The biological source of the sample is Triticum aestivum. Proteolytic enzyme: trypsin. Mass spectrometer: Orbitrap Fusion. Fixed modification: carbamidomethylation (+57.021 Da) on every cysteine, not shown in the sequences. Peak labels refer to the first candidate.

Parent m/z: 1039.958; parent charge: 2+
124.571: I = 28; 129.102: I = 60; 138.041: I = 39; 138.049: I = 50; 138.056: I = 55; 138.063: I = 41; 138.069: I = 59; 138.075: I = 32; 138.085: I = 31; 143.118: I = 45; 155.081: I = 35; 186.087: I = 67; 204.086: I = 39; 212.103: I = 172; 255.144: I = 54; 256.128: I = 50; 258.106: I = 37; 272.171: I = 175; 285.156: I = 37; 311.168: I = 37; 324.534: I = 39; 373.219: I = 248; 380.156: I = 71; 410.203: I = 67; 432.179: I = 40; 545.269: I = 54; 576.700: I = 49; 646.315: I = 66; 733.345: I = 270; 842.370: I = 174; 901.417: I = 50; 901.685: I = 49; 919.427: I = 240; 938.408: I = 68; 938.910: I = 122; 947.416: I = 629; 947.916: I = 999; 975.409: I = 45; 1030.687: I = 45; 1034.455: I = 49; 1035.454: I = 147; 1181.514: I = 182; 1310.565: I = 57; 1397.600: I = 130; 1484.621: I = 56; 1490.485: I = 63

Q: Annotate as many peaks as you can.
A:
272.171: y2 +PR
373.219: y3 +T
545.269: y5 +GD
646.315: y6 +T
733.345: y7 +S
919.427: y8 +W
1034.455: y9 +D
1181.514: y10 +F
1310.565: y11 +E
1397.600: y12 +S
1484.621: y13 +S
947.416: y18^2
186.087: b2 +AN
901.417: y8-H2O
938.408: y18-H2O^2
938.910: y18-NH3^2
380.156: b5-NH3
255.144: a3
155.081: int(PG)
212.103: int(NP)
256.128: int(GPT)
410.203: int(PGGPT)
947.916: y18^2 isotope

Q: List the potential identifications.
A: ANPGGPTSSEFDWSTGDTPR
Conf.: confident

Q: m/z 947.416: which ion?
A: Peak at m/z 947.416, assigned y18^2: the last 18 residues (PGGPTSSEFDWSTGDTPR), charge 2+.